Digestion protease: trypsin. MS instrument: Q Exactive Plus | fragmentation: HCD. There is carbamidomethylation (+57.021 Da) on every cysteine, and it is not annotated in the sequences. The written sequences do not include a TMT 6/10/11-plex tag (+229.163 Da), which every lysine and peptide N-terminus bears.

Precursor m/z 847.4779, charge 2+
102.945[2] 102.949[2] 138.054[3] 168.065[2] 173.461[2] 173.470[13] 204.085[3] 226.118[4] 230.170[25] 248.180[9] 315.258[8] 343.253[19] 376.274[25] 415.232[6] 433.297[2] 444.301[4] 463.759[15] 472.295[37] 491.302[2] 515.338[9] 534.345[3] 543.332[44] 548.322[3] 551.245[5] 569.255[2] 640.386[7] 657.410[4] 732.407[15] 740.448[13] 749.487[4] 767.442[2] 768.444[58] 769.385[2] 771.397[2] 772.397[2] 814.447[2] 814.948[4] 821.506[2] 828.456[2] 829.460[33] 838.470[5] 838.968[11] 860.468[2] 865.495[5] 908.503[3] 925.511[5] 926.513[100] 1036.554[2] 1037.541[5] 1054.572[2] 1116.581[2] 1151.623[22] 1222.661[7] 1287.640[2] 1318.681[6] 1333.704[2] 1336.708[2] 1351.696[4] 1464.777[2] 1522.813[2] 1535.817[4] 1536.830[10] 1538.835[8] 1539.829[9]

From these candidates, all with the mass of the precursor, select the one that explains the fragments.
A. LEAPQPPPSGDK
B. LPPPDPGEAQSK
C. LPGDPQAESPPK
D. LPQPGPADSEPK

The peptide is LEAPQPPPSGDK (A). Matched b and y ion counts: 19 for A, 4 for B, 7 for C and 4 for D.

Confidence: 0.99
Fragment ions:
- 226.118: internal-PQ
- 230.170: cleaved tag
- 315.258: a1
- 343.253: b1
- 376.274: y1
- 415.232: y6²⁺
- 444.301: a2
- 463.759: y7²⁺
- 472.295: b2
- 491.302: y2
- 515.338: a3
- 543.332: b3
- 548.322: y3
- 551.245: internal-PPPSGD
- 640.386: b4
- 732.407: y5
- 740.448: a5
- 768.444: b5
- 829.460: y6
- 838.470: parent-H2O²⁺
- 838.968: parent-NH3²⁺
- 865.495: b6
- 908.503: y7-H2O
- 926.513: y7
- 1036.554: y8-H2O
- 1037.541: y8-NH3
- 1054.572: y8
- 1151.623: y9
- 1222.661: y10
- 1318.681: b11
- 1351.696: y11